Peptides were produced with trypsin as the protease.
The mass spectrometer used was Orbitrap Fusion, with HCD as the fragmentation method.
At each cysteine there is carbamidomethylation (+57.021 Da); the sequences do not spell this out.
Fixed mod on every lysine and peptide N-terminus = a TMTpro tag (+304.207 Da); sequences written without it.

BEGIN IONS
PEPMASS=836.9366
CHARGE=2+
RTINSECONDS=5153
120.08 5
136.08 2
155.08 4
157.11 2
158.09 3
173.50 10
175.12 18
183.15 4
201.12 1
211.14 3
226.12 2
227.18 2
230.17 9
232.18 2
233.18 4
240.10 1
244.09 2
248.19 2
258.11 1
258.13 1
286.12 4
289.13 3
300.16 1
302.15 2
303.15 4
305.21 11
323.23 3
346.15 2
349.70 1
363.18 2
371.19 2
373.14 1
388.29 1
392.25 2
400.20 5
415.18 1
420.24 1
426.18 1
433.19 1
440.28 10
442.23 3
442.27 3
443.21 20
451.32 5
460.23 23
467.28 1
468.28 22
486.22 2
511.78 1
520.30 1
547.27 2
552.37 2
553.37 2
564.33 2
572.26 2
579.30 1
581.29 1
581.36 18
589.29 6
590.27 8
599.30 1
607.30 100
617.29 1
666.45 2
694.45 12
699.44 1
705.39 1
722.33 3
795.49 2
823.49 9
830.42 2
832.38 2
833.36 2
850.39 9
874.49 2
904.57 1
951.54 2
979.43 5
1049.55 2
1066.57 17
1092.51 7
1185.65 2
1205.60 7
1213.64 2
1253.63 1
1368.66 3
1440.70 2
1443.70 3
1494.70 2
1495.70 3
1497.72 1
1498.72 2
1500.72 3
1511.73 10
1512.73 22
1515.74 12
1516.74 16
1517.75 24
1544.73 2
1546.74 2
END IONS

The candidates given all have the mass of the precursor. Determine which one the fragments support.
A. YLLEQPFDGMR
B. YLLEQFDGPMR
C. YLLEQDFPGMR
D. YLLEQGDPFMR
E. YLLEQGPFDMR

Which one? C, YLLEQDFPGMR. Matches among the b and y ions: 12 for A, 13 for B, 16 for C, 11 for D and 11 for E.

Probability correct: 0.99
Fragment ions:
120.08 → Imm-F
136.08 → Imm-Y
155.08 → int. PG
157.11 → y1-H2O
158.09 → y1-NH3
175.12 → y1
227.18 → int. LL
240.10 → int. EQ-H2O
244.09 → int. QD
258.11 → int. EQ
286.12 → int. PGM
289.13 → y2-NH3
302.15 → int. FPG
305.21 → intact tag
346.15 → y3-NH3
363.18 → y3
371.19 → int. LEQ
373.14 → int. EQD
433.19 → int. FPGM
440.28 → a1
443.21 → y4-NH3
460.23 → y4
468.28 → b1
486.22 → int. LEQD
553.37 → a2
581.36 → b2
590.27 → y5-NH3
607.30 → y5
666.45 → a3
694.45 → b3
722.33 → y6
795.49 → a4
823.49 → b4
832.38 → y7-H2O
833.36 → y7-NH3
850.39 → y7
951.54 → b5
979.43 → y8
1049.55 → b6-NH3
1066.57 → b6
1092.51 → y9
1185.65 → a7
1205.60 → y10
1213.64 → b7